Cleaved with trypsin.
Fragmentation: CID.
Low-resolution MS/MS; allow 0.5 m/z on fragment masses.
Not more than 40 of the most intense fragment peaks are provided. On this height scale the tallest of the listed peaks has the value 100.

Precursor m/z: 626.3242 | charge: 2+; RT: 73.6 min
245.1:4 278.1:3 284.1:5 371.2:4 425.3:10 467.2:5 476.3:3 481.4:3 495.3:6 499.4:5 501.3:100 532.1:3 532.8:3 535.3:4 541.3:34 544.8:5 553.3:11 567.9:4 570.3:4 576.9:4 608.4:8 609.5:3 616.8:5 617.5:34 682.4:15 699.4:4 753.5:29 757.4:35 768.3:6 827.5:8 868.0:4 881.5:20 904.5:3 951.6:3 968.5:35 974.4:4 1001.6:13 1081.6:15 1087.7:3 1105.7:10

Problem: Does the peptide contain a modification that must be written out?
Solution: The answer is no.

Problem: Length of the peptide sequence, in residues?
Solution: Number of residues: 11.

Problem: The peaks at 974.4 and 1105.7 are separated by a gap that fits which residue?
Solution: It works out to 131.3, which fits methionine (M) (residue mass 131.0).

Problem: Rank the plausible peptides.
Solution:
#1 VALSQAEQFMK 99%

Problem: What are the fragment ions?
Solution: 278.1 (y2), 284.1 (b3), 371.2 (b4), 425.3 (y3), 481.4 (b5-18), 499.4 (b5), 535.3 (y4-18), 541.3 (y9^2), 553.3 (y4), 570.3 (b6), 576.9 (y10^2), 617.5 (precursor-18^2), 682.4 (y5), 699.4 (b7), 753.5 (y6), 827.5 (b8), 881.5 (y7), 951.6 (y8-17), 968.5 (y8), 974.4 (b9), 1081.6 (y9), 1087.7 (b10-18), 1105.7 (b10)